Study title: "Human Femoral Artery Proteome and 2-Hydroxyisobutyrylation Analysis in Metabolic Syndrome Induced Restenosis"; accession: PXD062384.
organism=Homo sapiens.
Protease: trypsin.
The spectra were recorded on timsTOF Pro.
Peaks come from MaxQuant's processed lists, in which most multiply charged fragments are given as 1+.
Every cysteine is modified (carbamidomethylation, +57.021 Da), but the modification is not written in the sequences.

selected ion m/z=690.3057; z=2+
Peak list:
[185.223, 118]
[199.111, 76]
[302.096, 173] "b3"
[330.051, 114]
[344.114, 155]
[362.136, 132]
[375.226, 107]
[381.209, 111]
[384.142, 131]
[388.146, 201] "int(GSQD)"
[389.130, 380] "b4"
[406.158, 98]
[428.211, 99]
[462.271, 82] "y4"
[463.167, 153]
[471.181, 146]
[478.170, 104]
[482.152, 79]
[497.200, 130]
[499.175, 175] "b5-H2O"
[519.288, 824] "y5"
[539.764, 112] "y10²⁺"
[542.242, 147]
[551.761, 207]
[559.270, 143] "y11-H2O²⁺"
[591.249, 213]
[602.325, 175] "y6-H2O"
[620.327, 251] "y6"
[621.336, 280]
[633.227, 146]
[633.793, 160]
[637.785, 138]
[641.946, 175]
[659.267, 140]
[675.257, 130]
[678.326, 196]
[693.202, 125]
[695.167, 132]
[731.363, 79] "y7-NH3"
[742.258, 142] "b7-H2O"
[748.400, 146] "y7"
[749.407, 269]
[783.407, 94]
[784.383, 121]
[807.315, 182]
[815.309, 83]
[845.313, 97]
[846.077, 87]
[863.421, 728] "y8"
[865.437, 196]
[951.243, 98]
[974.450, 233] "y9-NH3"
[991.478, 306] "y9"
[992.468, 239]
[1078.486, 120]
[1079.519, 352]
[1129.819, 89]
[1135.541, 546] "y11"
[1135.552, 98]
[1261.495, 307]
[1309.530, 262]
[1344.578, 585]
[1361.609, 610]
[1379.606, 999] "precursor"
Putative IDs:
1. DEGSQDQTGSLSR [99%]
Monoisotopic mass: 1378.5961 Da | Matched intensity: 42% | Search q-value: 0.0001 | Protein: Rho guanine nucleotide exchange factor 17 (ARHGEF17, Q96PE2) | Position in protein: 937-949 | Species: Homo sapiens | Neutral mass: 1378.597 Da